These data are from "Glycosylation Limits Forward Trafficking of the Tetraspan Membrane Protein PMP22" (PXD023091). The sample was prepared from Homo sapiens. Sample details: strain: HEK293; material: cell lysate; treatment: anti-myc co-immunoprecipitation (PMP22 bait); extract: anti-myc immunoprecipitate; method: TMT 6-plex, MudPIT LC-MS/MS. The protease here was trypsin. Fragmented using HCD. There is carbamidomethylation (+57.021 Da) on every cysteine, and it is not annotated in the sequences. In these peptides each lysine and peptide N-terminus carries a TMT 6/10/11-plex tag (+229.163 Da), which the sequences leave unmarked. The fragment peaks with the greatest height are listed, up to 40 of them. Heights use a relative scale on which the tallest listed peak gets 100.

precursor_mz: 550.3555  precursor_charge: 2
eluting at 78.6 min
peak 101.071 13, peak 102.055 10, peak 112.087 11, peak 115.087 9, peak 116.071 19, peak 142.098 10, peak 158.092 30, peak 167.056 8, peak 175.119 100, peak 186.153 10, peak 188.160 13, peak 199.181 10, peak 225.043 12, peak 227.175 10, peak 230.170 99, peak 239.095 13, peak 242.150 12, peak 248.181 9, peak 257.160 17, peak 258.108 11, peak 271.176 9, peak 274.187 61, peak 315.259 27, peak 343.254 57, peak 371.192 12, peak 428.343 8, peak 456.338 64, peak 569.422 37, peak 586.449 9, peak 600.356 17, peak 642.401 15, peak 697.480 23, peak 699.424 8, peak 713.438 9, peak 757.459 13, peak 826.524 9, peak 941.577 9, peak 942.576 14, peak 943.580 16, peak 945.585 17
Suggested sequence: LLQEIVR (55%); or other (45%)
Interpreted peaks: immonium Q (101.071), immonium E (102.055), immonium R-NH3 (112.087), y1-NH3 (158.092), y1 (175.119), whole tag (230.170), internal LQ (242.150), y2-NH3 (257.160), internal QE (258.108), y2 (274.187), a1 (315.259), b1 (343.254), internal LQE (371.192), a2 (428.343), b2 (456.338), b4 (713.438), y6 (757.459), b5 (826.524)